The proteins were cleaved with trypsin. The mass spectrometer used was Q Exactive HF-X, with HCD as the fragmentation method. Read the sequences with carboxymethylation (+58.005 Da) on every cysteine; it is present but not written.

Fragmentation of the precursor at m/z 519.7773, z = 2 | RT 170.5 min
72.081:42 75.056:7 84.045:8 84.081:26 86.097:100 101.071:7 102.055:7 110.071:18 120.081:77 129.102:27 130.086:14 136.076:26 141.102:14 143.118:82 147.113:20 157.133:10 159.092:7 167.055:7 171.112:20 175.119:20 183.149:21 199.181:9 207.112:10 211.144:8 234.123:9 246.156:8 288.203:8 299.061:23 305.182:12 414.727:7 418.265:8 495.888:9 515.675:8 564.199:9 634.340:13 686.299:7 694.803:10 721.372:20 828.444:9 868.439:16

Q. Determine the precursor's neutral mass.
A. 1037.540 Da, obtained as 2 × (m/z − 1.00728).

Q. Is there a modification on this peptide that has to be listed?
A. No modifications to list.

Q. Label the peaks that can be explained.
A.
- 147.113: y1 +K
- 305.182: y3 +GT
- 418.265: y4 +I
- 634.340: y6 +SE
- 721.372: y7 +S
- 868.439: y8 +F
- 171.112: b2 +GI
- 129.102: y1-H2O
- 130.086: y1-NH3
- 143.118: a2
- 84.045: E-H2O immonium
- 84.081: K-NH3 immonium
- 86.097: L/I immonium
- 102.055: E immonium
- 120.081: F immonium

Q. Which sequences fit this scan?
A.
#1 GIFSSEIGTK: almost certain

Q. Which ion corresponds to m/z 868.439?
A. Ion y8 is the peak at m/z 868.439: the last 8 residues (FSSEIGTK), charge 1+.

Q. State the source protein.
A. DNA-dependent protein kinase catalytic subunit (PRKDC, A0A5F4W476, Callithrix jacchus), residues 2946 to 2955.